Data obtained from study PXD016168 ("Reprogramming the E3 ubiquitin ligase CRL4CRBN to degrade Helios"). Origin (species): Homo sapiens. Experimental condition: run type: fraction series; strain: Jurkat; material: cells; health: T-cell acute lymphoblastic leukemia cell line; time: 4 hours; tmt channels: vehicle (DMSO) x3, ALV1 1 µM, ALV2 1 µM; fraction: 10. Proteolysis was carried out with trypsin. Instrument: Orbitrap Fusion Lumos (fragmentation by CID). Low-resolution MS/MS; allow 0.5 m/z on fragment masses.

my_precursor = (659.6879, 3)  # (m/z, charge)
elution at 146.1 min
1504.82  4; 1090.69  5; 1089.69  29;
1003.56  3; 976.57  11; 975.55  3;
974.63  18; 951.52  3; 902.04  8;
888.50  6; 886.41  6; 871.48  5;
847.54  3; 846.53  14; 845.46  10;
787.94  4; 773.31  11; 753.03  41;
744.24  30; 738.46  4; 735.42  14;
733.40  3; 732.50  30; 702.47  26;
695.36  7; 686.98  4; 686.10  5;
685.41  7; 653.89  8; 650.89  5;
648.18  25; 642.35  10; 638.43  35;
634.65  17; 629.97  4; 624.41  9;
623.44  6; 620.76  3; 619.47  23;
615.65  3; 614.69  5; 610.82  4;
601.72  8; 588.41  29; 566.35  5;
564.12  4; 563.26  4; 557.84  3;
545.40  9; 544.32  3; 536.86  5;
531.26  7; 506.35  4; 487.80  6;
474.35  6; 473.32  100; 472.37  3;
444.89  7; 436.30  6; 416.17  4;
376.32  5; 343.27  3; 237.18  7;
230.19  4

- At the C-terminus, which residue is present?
  K = lysine.

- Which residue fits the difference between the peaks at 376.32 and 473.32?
  The difference is 97.00, which corresponds to proline (P), residue mass 97.05.

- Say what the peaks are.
  376.32: y1 +K[+229.1629], 473.32: y2 +P, 237.18: y2++, 588.41: y3 +D, 702.47: y4 +N, 888.50: y5 +W, 444.89: y5++, 1003.56: y6 +D, 566.35: y7++ +Q, 623.44: y8++ +N, 506.35: b2 +[+229.1629]-EF, 619.47: b3 +I, 732.50: b4 +L, 846.53: b5 +N, 974.63: b6 +Q, 487.80: b6++, 1089.69: b7 +D, 545.40: b7++, 638.43: b8++ +W, 695.36: b9++ +N, 1504.82: b10 +D, 753.03: b10++, 685.41: y4-NH3, 871.48: y5-NH3, 474.35: y2 isotope, 733.40: b4 isotope, 847.54: b5 isotope, 975.55: b6 isotope, 1090.69: b7 isotope

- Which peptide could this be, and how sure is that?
  [+229.1629]-EFILNQDWNDPK[+229.1629] [99%]

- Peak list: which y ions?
  y1, y2, y3, y4, y5, y6, y7 and y8.

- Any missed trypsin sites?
  Missed cleavages: none.

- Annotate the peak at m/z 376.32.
  The m/z 376.32 peak is y1, meaning the last residue (K), charge 1+.